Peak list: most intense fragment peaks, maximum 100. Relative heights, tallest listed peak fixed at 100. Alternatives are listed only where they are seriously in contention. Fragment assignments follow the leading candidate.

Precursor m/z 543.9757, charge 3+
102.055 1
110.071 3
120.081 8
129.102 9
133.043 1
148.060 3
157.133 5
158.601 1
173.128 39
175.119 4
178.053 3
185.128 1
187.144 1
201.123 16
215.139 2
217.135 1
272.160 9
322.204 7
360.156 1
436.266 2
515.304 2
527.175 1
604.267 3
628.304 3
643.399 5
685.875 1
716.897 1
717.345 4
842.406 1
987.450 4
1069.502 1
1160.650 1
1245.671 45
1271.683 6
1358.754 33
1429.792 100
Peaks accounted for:
175.119,y1
515.304,y4
643.399,y5
322.204,y5(2+)
1245.671,y10
1358.754,y11
1429.792,y12
201.123,b2
272.160,b3
173.128,a2
157.133,int LA-CO
185.128,int LA
187.144,int TL-CO
215.139,int TL
133.043,imm(C(cam))
Best match: SLAIC[Carbamidomethyl]TLLDKPSRR - 99%
PTMs: carbamidomethylation on C5 | Calculated monoisotopic mass: 1628.9032 Da | Precursor error: +1.3 ppm | Backbone bonds with an ion: 6 of 13 | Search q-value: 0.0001 | Species: Escherichia coli | Neutral mass: 1628.905 Da

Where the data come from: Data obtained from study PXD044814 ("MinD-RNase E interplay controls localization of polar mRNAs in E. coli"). The sample was sourced from Escherichia coli. Recorded for this sample: strain: chi1488 (minicell-producing); material: minicells (cell poles); extract: anti-GFP pull-down of MS2-GFP-bound RNA, on-bead tryptic digest. The protease used was trypsin. Note that the instrument was Q Exactive Plus. The software merged each recognised isotope cluster into one peak at charge 1.